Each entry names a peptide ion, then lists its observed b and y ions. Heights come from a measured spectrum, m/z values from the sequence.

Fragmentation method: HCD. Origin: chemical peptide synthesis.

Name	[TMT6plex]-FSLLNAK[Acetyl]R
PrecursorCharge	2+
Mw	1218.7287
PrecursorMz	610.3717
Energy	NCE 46
175.119 (1.00) "y1"
345.224 (0.11) "y2"
377.239 (0.40) "b1"
416.262 (0.15) "y3"
464.271 (0.76) "b2"
530.305 (0.15) "y4"
577.355 (0.85) "b3"
643.389 (0.10) "y5"
690.439 (0.44) "b4"
756.473 (0.09) "y6"
804.482 (0.40) "b5"
843.505 (0.20) "y7"
875.519 (0.15) "b6"

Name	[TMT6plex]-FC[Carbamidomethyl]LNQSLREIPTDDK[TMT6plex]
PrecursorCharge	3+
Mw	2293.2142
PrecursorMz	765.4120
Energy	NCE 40
376.276 (1.00) "y1"
377.239 (0.29) "b1"
402.719 (0.07) "y5²⁺"
491.303 (0.52) "y2"
537.269 (0.37) "b2"
601.833 (0.01) "y8²⁺"
606.330 (0.17) "y3"
624.840 (0.13) "b8²⁺"
650.353 (0.20) "b3"
658.375 (0.03) "y9²⁺"
689.361 (0.21) "b9²⁺"
701.891 (0.02) "y10²⁺"
707.377 (0.19) "y4"
745.903 (0.07) "b10²⁺"
764.396 (0.32) "b4"
804.430 (0.83) "y5"
822.941 (0.07) "y12²⁺"
844.953 (0.02) "b12²⁺"
879.483 (0.05) "y13²⁺"
892.455 (0.20) "b5"
902.467 (0.27) "b13²⁺"
917.514 (0.11) "y6"
959.499 (0.11) "y14²⁺"
959.980 (0.25) "b14²⁺"
979.487 (0.20) "b6"
1046.557 (0.09) "y7"
1092.571 (0.11) "b7"
1248.672 (0.03) "b8"
1377.715 (0.04) "b9"
1490.799 (0.03) "b10"

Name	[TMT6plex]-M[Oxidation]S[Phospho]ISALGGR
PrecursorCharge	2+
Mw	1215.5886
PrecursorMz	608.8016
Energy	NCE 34
175.119 (0.13) "y1"
232.140 (0.03) "y2"
289.162 (0.08) "y3"
377.206 (0.06) "b1"
402.246 (0.07) "y4"
473.283 (0.08) "y5"
544.204 (0.02) "b2"
560.315 (1.00) "y6"
673.399 (0.18) "y7"
815.357 (0.01) "b5"
840.398 (0.02) "y8"
928.441 (0.01) "b6"

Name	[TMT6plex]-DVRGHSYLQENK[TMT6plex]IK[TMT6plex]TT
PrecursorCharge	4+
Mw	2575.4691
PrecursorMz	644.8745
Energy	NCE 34
120.066 (0.07) "y1"
300.687 (0.16) "b3²⁺"
329.198 (0.07) "b4²⁺"
345.197 (1.00) "b1"
397.727 (0.09) "b5²⁺"
441.243 (0.06) "b6²⁺"
444.266 (0.06) "b2"
522.775 (0.16) "b7²⁺"
524.860 (0.13) "y5²⁺"
578.371 (0.22) "y3"
579.317 (0.13) "b8²⁺"
581.882 (0.26) "y6²⁺"
600.367 (0.07) "b3"
643.346 (0.19) "b9²⁺"
646.403 (0.13) "y7²⁺"
659.711 (0.06) "y13³⁺"
667.042 (0.12) "b13³⁺"
691.455 (0.14) "y4"
707.867 (0.14) "b10²⁺"
710.432 (0.23) "y8²⁺"
744.767 (0.93) "y15³⁺"
764.889 (0.09) "b11²⁺"
766.974 (0.20) "y9²⁺"
848.506 (0.13) "y10²⁺"
892.022 (0.13) "y11²⁺"
943.518 (0.03) "b12²⁺"
960.551 (0.04) "y12²⁺"
989.062 (0.09) "y13²⁺"

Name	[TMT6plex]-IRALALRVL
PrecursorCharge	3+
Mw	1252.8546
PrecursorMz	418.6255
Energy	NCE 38
132.102 (0.17) "y1"
231.170 (0.10) "y2"
250.181 (0.52) "b2²⁺"
250.681 (0.11) "y4²⁺"
285.700 (0.08) "b3²⁺"
286.200 (0.03) "y5²⁺"
342.242 (0.29) "b4²⁺"
342.742 (0.05) "y6²⁺"
343.254 (0.33) "b1"
377.760 (0.57) "b5²⁺"
378.261 (0.15) "y7²⁺"
387.271 (0.24) "y3"
434.303 (0.41) "b6²⁺"
456.311 (0.11) "y8²⁺"
499.355 (0.01) "b2"
500.355 (0.42) "y4"
512.353 (0.03) "b7²⁺"
571.393 (1.00) "y5"
683.477 (0.02) "b4"
684.477 (0.24) "y6"
754.514 (0.09) "b5"
755.514 (0.24) "y7"
867.598 (0.03) "b6"

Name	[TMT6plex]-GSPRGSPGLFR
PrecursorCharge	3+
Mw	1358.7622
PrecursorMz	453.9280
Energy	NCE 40
175.119 (1.00) "y1"
287.192 (0.14) "b1"
295.176 (0.25) "y5²⁺"
314.192 (0.22) "b4²⁺"
322.187 (0.12) "y2"
342.703 (0.05) "b5²⁺"
374.224 (0.88) "b2"
386.219 (0.11) "b6²⁺"
434.746 (0.02) "b7²⁺"
435.271 (0.07) "y3"
445.254 (0.02) "y8²⁺"
463.256 (0.57) "b8²⁺"
492.293 (0.37) "y4"
493.780 (0.07) "y9²⁺"
519.798 (0.25) "b9²⁺"
589.346 (0.57) "y5"
593.333 (0.14) "b10²⁺"
676.378 (0.08) "y6"
733.399 (0.27) "y7"
925.505 (0.04) "b8"